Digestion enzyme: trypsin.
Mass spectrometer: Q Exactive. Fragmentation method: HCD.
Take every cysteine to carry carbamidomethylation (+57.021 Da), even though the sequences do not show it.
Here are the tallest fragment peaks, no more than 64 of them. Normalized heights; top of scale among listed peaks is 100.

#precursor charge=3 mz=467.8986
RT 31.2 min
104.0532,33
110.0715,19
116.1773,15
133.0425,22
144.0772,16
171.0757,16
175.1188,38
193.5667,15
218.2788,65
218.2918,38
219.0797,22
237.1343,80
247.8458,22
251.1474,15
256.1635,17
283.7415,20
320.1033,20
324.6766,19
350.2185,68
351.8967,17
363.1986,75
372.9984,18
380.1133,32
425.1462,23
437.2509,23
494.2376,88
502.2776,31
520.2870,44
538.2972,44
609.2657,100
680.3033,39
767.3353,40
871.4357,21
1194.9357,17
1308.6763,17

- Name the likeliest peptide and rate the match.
  - VHLSTPSADMSTR (99%)

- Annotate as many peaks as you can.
  y5 609.2657 | y4 494.2376 | b2 237.1343 | y3 363.1986 | b3 350.2185 | b5-H2O 520.2870 | b5 538.2972 | y7 767.3353 | y6 680.3033 | y1 175.1188 | Imm-M 104.0532 | b4 437.2509 | MS internal 219.0797 | Imm-H 110.0715

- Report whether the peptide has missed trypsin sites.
  There are none.

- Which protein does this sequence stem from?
  Methylcrotonoyl-CoA carboxylase subunit alpha, mitochondrial (Mccc1, Q99MR8), residues 399 to 411.